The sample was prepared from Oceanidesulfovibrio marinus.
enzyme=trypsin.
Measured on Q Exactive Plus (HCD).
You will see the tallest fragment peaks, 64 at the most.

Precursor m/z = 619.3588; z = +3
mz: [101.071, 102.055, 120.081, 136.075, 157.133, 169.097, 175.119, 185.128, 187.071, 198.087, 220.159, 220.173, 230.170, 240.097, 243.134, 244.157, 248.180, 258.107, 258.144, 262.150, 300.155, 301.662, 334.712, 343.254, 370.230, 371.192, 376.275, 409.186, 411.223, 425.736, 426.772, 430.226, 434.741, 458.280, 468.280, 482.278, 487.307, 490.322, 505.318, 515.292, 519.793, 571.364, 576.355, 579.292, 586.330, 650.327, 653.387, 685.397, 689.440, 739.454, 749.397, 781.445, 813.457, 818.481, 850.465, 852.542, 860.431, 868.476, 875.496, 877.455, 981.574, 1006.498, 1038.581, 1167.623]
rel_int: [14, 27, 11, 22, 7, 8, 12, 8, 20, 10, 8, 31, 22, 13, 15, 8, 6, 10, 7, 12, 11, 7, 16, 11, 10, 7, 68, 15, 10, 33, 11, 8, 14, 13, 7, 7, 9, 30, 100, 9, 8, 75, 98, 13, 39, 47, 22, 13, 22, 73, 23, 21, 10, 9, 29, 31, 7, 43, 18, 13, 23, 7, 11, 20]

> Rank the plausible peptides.
[TMT6plex]-IFYQSLGELAEK[TMT6plex] 99%

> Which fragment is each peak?
376.275: y1
505.318: y2
576.355: y3
689.440: y4
818.481: y5
875.496: y6
343.254: b1
490.322: b2
653.387: b3
781.445: b4
868.476: b5
1038.581: b7
1167.623: b8
487.307: y2-H2O
244.157: y2-H2O²⁺
850.465: b5-H2O
157.133: internal-LA-CO
185.128: internal-LA
187.071: internal-GE
243.134: internal-EL
258.144: internal-SLG
300.155: internal-LGE
371.192: internal-GELA
101.071: imm(Q)
102.055: imm(E)
120.081: imm(F)
136.075: imm(Y)
230.170: cleaved tag

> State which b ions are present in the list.
b1, b2, b3, b4, b5, b7 and b8.

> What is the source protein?
Small ribosomal subunit protein uS7 (rpsG, A0A6P1ZH07), residues 42 to 53.

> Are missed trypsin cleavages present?
Zero.

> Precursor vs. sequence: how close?
By calculation the m/z is 619.3572, which means an error of +2.6 ppm.